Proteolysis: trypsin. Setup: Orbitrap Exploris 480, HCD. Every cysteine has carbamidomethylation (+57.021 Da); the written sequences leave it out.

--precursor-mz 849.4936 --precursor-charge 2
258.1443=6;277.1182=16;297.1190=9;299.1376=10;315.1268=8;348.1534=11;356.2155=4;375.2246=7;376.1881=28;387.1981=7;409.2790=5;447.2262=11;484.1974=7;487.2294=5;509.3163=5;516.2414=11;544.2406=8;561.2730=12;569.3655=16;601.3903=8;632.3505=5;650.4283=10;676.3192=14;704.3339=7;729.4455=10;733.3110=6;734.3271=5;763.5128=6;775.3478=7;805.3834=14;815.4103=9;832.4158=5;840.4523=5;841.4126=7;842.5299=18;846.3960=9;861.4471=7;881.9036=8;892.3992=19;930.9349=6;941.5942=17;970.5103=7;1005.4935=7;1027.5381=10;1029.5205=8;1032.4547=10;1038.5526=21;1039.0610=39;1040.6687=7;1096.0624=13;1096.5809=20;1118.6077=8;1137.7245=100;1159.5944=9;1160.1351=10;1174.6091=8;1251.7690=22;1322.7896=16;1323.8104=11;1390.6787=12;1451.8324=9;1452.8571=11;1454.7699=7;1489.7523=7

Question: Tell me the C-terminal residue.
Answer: Lysine (K)

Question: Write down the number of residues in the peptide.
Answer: Residue count: 15.

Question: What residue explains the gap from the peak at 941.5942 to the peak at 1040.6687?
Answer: That is a gap of 99.0745, so it matches valine (V) (residue mass 99.0684).

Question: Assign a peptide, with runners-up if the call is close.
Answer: VFEANPVVIQLLVEK (confidence 0.99)

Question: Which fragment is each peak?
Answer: 375.2246: y3; 601.3903: y5; 729.4455: y6; 842.5299: y7; 941.5942: y8; 1040.6687: y9; 1137.7245: y10; 569.3655: y10^2; 1251.7690: y11; 1322.7896: y12; 1451.8324: y13; 376.1881: b3; 447.2262: b4; 561.2730: b5; 258.1443: y2-18; 544.2406: b5-17; 297.1190: int(EAN-18); 315.1268: int(EAN); 348.1534: int(FEA); 409.2790: int(PVVI)
Looks chimeric with: LPVSEAELAELIMER, 2+, precursor 850.45. Ions: 861.4471: y7; 1174.6091: y10; 1390.6787: y12; 1489.7523: y13